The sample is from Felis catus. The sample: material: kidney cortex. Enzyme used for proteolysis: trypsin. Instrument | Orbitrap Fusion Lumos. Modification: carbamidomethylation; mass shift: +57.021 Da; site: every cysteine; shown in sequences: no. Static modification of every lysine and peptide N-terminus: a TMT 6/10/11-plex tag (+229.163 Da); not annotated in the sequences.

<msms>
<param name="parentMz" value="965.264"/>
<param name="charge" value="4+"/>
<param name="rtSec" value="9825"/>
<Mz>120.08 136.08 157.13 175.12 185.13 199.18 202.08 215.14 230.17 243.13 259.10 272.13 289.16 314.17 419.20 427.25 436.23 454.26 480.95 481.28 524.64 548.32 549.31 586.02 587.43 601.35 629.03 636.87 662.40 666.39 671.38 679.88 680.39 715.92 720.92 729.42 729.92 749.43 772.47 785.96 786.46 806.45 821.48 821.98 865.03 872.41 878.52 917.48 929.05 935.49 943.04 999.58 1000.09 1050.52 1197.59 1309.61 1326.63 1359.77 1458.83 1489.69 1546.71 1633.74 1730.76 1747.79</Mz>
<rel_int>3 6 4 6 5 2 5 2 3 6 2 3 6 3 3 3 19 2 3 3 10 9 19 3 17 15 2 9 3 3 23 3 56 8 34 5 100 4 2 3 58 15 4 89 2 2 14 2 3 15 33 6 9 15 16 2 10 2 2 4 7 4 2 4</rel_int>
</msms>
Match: KPPTFGDASVIALELLNSGYEFDEGSIIFNR
P(correct): 0.99
Monoisotopic mass: 3857.0293 Da | Intensity explained: 91% | Bond coverage: 25 of 30 | Source protein: ATP synthase subunit gamma (ATP5F1C, A0ABI7YGW2) | Protein's organism: Felis catus | Neutral mass: 3857.027 Da | Residues whose order the peaks leave open: P2-D7
Peaks accounted for:
120.08  immonium F
136.08  immonium Y
157.13  int(IA-CO)
175.12  y1
185.13  int(IA)
202.08  int(NS)
215.14  int(LE-CO)
230.17  whole tag
243.13  int(LE)
259.10  int(NSG)
272.13  y2-NH3
289.16  y2
314.17  int(ALE)
419.20  y3-NH3
427.25  int(IALE)
436.23  y3
549.31  y4
587.43  b1
601.35  b7²⁺
636.87  b8²⁺
662.40  y5
671.38  b9-H2O²⁺
680.39  b9²⁺
720.92  b10-H2O²⁺
729.92  b10²⁺
749.43  y6
786.46  b11²⁺
806.45  y7
821.98  b12²⁺
878.52  b13²⁺
917.48  y8-H2O
935.49  y8
943.04  b14²⁺
999.58  b15²⁺
1000.09  b15²⁺ 13C
1050.52  y9
1197.59  y10
1309.61  y11-NH3
1326.63  y11
1359.77  b9
1458.83  b10
1489.69  y12
1546.71  y13
1633.74  y14
1730.76  y15-NH3
1747.79  y15